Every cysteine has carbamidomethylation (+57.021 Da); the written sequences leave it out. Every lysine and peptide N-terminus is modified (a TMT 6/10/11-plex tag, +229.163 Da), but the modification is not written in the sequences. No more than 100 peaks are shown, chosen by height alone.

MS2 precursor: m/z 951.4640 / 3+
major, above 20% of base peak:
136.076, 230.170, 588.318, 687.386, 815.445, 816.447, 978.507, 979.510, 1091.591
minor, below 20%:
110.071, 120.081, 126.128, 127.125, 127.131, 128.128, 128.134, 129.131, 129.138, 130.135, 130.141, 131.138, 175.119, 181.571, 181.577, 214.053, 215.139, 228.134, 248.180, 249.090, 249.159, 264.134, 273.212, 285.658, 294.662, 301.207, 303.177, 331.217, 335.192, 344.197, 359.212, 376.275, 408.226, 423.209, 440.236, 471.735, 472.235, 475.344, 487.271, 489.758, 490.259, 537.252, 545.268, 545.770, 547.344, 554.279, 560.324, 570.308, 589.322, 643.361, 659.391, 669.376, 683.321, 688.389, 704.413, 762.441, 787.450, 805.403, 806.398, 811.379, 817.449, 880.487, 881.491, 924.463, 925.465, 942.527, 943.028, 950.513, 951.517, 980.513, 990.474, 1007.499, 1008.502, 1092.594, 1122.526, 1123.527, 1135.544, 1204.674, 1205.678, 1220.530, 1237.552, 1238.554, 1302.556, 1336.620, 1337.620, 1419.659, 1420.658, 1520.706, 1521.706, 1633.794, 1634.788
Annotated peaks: 175.119 = y1, 303.177 = y2, 440.236 = y3, 554.279 = y4, 683.321 = y5, 811.379 = y6, 924.463 = y7, 359.212 = b1, 487.271 = b2, 588.318 = b3, 687.386 = b4, 815.445 = b5, 978.507 = b6, 1091.591 = b7, 1204.674 = b8, 423.209 = y3-NH3, 537.252 = y4-NH3, 1007.499 = y8-CH4SO, 1122.526 = y9-CH4SO, 1237.552 = y10-CH4SO, 1336.620 = y11-CH4SO, 570.308 = b3-H2O, 669.376 = b4-H2O, 331.217 = a1, 560.324 = a3, 659.391 = a4, 787.450 = a5, 950.513 = a6, 215.139 = int LT, 228.134 = int VQ, 249.090 = int TM[Oxidation], 110.071 = immonium H, 136.076 = immonium Y, 230.170 = intact tag, 126.128 = reporter ion, 127.125 = reporter ion, 127.131 = reporter ion, 128.128 = reporter ion, 128.134 = reporter ion, 129.131 = reporter ion, 129.138 = reporter ion, 130.135 = reporter ion, 130.141 = reporter ion, 131.138 = reporter ion, 589.322 = b3 isotope, 688.389 = b4 isotope, 816.447 = b5 isotope, 817.449 = b5 2nd isotope, 925.465 = y7 isotope, 951.517 = a6 isotope, 979.510 = b6 isotope, 980.513 = b6 2nd isotope, 1008.502 = y8-CH4SO isotope, 1092.594 = b7 isotope, 1123.527 = y9-CH4SO isotope, 1205.678 = b8 isotope, 1238.554 = y10-CH4SO isotope, 1337.620 = y11-CH4SO isotope
Candidate sequences:
  EQTVQYILTM[Oxidation]VDDM[Oxidation]LQENHQR, probability 0.99
PTMs: oxidation on M10 and oxidation on M14
Formula: C117[13C]4H195N32[15N]O42S2
Bonds covered: 15 of 20
Stretches of unproven order: T9-M14

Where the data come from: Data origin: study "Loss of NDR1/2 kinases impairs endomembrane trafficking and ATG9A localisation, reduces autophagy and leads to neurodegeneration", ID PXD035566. Sample species: Mus musculus. Sample conditions: strain: C57BL/6J background; material: hippocampus; time: postnatal day 20; extract: total proteome (phospho-enrichment flow-through), high-pH reversed-phase fraction; tmt mix: 5 control and 5 Ndr1/2 double knockout hippocampi; fraction: high-pH fraction 4. The peptides result from digestion with trypsin. MS instrument: Orbitrap Eclipse | fragmentation: HCD.